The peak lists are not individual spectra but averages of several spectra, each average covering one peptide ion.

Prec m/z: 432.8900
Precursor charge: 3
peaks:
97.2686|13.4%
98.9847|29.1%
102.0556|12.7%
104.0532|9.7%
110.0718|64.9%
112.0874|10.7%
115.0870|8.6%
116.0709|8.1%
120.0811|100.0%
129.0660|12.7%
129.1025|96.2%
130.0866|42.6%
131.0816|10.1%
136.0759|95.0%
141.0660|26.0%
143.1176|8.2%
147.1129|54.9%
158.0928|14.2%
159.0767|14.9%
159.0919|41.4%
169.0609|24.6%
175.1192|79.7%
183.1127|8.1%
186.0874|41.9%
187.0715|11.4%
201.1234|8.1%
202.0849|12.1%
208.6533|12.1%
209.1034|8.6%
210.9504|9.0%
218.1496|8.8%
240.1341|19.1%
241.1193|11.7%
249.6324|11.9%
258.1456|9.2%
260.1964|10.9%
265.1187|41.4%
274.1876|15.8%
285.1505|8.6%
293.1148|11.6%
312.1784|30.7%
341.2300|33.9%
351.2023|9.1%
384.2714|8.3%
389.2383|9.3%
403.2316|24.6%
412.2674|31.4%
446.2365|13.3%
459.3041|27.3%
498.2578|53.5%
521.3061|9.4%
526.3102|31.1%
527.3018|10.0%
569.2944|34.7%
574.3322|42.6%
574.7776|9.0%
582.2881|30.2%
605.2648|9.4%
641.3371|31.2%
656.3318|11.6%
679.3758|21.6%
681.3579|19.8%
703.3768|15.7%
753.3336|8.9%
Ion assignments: y1 = 175.1192; y2 = 312.1784; y3 = 498.2578; y3^2 = 249.6324; y4 = 569.2944; y4^2 = 285.1505; y5 = 656.3318; b3 = 341.2300; b4 = 412.2674; b5 = 526.3102; b6 = 641.3371; y1-NH3 = 158.0928; y3-NH3^2 = 241.1193; a4 = 384.2714; immonium H = 110.0718; immonium R-NH3 = 112.0874; immonium W = 159.0919
Assignment: RALANDSAWHR
Confidence: 99%
Competing matches: n/a
Bond coverage: 8 of 10
Source protein: DNA-cytosine methyltransferase (dcm, P0AED9)
Position in protein: 52-62
Species: Escherichia coli
Order not shown by the fragments: R1-L3

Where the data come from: This one is from Escherichia coli. Peptides were fragmented with HCD.